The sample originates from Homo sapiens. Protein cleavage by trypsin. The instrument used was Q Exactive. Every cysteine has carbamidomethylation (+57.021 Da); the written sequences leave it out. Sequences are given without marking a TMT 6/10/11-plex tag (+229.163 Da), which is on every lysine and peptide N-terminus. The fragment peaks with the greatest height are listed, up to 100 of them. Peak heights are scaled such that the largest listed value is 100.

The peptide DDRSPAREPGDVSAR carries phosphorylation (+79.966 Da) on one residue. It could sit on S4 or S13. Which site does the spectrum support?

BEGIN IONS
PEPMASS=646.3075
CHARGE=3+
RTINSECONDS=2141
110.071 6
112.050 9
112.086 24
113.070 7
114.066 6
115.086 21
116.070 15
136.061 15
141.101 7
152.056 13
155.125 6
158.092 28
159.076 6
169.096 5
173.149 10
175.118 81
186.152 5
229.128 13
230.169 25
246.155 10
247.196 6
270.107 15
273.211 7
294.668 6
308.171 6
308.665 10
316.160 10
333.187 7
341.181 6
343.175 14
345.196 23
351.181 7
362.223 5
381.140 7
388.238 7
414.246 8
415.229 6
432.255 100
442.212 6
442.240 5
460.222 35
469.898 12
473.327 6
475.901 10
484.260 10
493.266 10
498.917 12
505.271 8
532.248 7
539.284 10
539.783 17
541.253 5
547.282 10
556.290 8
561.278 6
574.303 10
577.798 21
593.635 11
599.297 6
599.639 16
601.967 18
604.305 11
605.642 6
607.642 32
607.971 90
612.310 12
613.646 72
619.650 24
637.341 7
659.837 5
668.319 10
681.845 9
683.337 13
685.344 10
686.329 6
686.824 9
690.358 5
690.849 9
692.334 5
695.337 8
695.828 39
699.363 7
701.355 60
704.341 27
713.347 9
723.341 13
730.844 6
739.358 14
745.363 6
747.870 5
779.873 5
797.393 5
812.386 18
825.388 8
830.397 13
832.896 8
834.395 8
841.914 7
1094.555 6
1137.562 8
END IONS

The ion evidence from y(4) at 432.255, y(11)^2 at 577.798 and y(7) at 701.355 matches a modified S4 and not a modification on S13. The site turns out to be S4: DDRS(ph)PAREPGDVSAR.

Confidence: 99%
Peak annotations: R-NH3 immonium = 112.086; internal PA-CO = 141.101; y(1)-NH3 = 158.092; internal SA = 159.076; internal PA = 169.096; y(1) = 175.118; y(2)-NH3 = 229.128; tag ion = 230.169; y(2) = 246.155; internal PGD = 270.107; b(3)^2 = 308.665; y(3)-NH3 = 316.160; y(3) = 333.187; b(4)-H3PO4^2 = 343.175; b(1) = 345.196; y(7)^2 = 351.181; y(4)-H2O = 414.246; y(4)-NH3 = 415.229; y(4) = 432.255; b(2)-H2O = 442.212; b(2) = 460.222; b(7)-H3PO4^2 = 505.271; y(5) = 547.282; y(11)^2 = 577.798; b(3)-NH3 = 599.297; y(6) = 604.305; y(12)-H3PO4^2 = 612.310; prec-H3PO4^3 = 613.646; b(4)-H3PO4 = 685.344; y(13)-H3PO4^2 = 690.358; y(7) = 701.355; b(11)-H3PO4^2 = 704.341; y(14)-H3PO4^2 = 747.870; b(13)-H3PO4^2 = 797.393; y(8)-H2O = 812.386; y(8) = 830.397; y(11)-NH3 = 1137.562